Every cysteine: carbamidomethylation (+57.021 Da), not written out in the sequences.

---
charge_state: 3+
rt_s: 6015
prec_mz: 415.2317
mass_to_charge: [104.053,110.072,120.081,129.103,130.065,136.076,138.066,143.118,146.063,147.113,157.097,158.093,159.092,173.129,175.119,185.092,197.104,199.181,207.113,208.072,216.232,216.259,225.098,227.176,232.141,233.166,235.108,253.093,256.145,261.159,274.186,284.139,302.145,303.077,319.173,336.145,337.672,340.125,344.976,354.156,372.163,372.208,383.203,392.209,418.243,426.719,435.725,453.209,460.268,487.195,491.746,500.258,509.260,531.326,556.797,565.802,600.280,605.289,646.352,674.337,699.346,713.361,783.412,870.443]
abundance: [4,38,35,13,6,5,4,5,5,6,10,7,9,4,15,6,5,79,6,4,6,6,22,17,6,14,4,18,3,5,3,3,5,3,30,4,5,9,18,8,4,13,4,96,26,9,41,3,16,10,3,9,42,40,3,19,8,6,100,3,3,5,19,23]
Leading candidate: LLFSHDLVSGR
Certainty: high
Calculated mass: 1242.6721 Da | Precursor mass error: +1.0 ppm | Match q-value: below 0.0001 | Protein: (E3-independent) E2 ubiquitin-conjugating enzyme (UBE2O, Q9C0C9) | Residues: 59-69 | Protein's organism: Homo sapiens | Precursor neutral mass: 1242.673 Da | Residues the ladder does not order: none
Peaks accounted for: 175.119 = y1+, 232.141 = y2+, 319.173 = y3+, 418.243 = y4+, 531.326 = y5+, 646.352 = y6+, 783.412 = y7+, 392.209 = y7++, 870.443 = y8+, 435.725 = y8++, 509.260 = y9++, 565.802 = y10++, 227.176 = b2+, 713.361 = b6+, 158.093 = y1-NH3+, 302.145 = y3-NH3+, 383.203 = y7-H2O++, 426.719 = y8-H2O++, 500.258 = y9-H2O++, 556.797 = y10-H2O++, 199.181 = a2+, 197.104 = internal-SH-CO, 207.113 = internal-FS-CO, 225.098 = internal-SH, 233.166 = internal-LF-CO, 235.108 = internal-FS, 253.093 = internal-HD, 261.159 = internal-LF, 340.125 = internal-SHD, 453.209 = internal-SHDL, 487.195 = internal-FSHD, 110.072 = immonium H, 120.081 = immonium F

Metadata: The sample is from Homo sapiens. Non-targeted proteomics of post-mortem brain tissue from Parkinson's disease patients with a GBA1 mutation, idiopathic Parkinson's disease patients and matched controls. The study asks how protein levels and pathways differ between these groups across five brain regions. The sample: material: brain tissue; clinical group: idiopathic Parkinson's disease. Digest: trypsin. The instrument was Q Exactive HF, and the fragmentation method was HCD.